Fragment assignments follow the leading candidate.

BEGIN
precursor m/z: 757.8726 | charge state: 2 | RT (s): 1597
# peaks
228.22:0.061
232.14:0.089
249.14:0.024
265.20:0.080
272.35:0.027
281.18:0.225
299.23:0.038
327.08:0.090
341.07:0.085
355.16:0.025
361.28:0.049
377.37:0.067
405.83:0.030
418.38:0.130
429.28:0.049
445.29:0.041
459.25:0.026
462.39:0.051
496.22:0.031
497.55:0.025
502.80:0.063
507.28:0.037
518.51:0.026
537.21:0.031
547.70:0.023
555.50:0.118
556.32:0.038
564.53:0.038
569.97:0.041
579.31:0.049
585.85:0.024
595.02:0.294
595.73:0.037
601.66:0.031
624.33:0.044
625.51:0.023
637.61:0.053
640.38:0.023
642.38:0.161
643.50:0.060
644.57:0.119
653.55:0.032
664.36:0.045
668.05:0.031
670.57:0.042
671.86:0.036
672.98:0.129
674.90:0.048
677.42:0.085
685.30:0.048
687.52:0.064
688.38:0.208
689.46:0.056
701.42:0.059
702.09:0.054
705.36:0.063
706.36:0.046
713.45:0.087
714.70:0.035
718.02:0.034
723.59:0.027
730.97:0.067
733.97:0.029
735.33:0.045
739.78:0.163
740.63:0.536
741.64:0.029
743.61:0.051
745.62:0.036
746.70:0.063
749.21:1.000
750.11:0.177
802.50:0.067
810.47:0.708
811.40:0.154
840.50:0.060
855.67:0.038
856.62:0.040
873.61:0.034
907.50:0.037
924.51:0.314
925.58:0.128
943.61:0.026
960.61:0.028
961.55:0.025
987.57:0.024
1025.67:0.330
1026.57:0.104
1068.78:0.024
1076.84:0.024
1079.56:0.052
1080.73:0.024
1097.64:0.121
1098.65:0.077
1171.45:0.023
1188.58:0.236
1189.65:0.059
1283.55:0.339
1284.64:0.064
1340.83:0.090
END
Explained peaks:
  232.14 y_2 +GR
  361.28 y_3 +E
  418.38 y_4 +G
  555.50 y_5 +H
  642.38 y_6 +S
  713.45 y_7 +A
  810.47 y_8 +P
  924.51 y_9 +N
  1025.67 y_10 +T
  1188.58 y_11 +Y
  595.02 y_11^2
  644.57 y_12^2 +V
  672.98 y_13^2 +G
  228.22 b_3 +LGG
  327.08 b_4 +V
  705.36 b_7 +YTN
  802.50 b_8 +P
  873.61 b_9 +A
  960.61 b_10 +S
  1097.64 b_11 +H
  1283.55 b_13 +GE
  1340.83 b_14 +G
  624.33 y_6-H2O
  907.50 y_9-NH3
  687.52 b_7-H2O
  688.38 b_7-NH3
  943.61 b_10-NH3
  1079.56 b_11-H2O
  299.23 a_4
  462.39 a_5
  677.42 a_7
  749.21 precursor-H2O^2
  556.32 y_5 isotope
  625.51 y_6-H2O isotope
  643.50 y_6 isotope
  689.46 b_7-NH3 isotope
  811.40 y_8 isotope
  925.58 y_9 isotope
  1026.57 y_10 isotope
  1098.65 b_11 isotope
  1189.65 y_11 isotope
  1284.64 b_13 isotope
Peptide: LGGVYTNPASHGEGR
Match confidence: very high
Other possibilities: -
Explained intensity: 65%
Backbone bonds with an ion: 13 of 14
Organism: Butyrivibrio fibrisolvens
Neutral mass: 1513.731 Da
Order taken from the database: L1-G2

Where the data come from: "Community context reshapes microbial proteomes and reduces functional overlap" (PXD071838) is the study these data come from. Digest: trypsin. Fragmentation type: CID. Low-resolution MS/MS; allow 0.5 m/z on fragment masses.